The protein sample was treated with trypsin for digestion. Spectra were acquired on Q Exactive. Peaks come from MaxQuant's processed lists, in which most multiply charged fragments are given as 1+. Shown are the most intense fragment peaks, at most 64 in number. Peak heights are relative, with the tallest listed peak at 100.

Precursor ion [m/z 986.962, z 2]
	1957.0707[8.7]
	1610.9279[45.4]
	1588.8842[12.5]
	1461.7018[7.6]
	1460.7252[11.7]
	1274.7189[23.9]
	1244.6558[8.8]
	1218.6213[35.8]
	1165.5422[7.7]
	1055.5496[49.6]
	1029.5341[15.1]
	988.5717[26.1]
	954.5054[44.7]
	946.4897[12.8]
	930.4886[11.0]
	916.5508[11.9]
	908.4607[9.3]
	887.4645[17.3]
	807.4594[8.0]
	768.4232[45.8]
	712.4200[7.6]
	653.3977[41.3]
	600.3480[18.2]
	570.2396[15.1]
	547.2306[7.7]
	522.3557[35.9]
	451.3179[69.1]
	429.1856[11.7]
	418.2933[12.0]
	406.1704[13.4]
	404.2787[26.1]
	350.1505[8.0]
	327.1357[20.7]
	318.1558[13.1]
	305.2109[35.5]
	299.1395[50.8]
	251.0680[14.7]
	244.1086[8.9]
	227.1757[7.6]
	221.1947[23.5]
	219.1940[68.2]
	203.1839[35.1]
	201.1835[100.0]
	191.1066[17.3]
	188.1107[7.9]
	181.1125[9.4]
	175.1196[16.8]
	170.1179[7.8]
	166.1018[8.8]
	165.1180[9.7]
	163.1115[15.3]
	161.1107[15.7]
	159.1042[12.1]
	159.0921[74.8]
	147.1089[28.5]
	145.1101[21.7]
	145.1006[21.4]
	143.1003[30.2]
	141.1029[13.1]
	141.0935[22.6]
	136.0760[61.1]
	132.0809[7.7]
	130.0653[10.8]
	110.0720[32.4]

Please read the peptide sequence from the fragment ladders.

The neutral mass calculated from the precursor m/z 986.962 and charge 2+ is 1971.909 Da.

y series, read from the C-terminus, beginning at water plus a proton (19.018):
y1 451.3179: +432.3001 = K(+304.21)
y2 522.3557: +71.0378 = A
y3 653.3977: +131.0420 = M
y4 768.4232: +115.0255 = D
y5 954.5054: +186.0822 = W
y6 1055.5496: +101.0442 = T
y7 1218.6213: +163.0717 = Y
y(n) 1460.7252: +242.1039 = a gap that could be N + Q
MH+ exceeds the last y ion by 512.19, corresponding to a gap, not read here

The b series goes from the N-terminus, and its starting value is a proton (1.007):
b2 327.1357: +326.1284 = a gap consistent with Y + Y
b4 570.2396: +243.1039 = a gap that could be D + Q, or E + N, or G + W

Joining the ladders at b 327.1357 and y 1460.7252: 186.06 = W
Joining the ladders at b 570.2396 and y 1460.7252: 57.04 = G
Joining the ladders at b 570.2396 and y 1218.6213: 185.06 = a gap that could be A + N, or G + Q

So far the sequence reads [gap 326.1284]WG[gap 185.06]YTWDMAK[+304.2054], with masses in place of the unread parts.

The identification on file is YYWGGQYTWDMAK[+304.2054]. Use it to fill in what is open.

YY accounts for the 326.1284 gap (calc. 326.127).
GQ accounts for the 185.06 gap (calc. 185.080).
Total: 1971.913 Da calculated, 1971.909 Da from the precursor.

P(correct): 0.99
Assigned peaks: 136.08 imm. Y, 159.09 imm. W, 299.14 a2, 305.21 tag ion, 327.14 b2, 406.17 int. GGQY, 451.32 y1, 522.36 y2, 570.24 b4, 653.40 y3, 768.42 y4, 954.51 y5, 1055.55 y6, 1218.62 y7, 1460.73 y10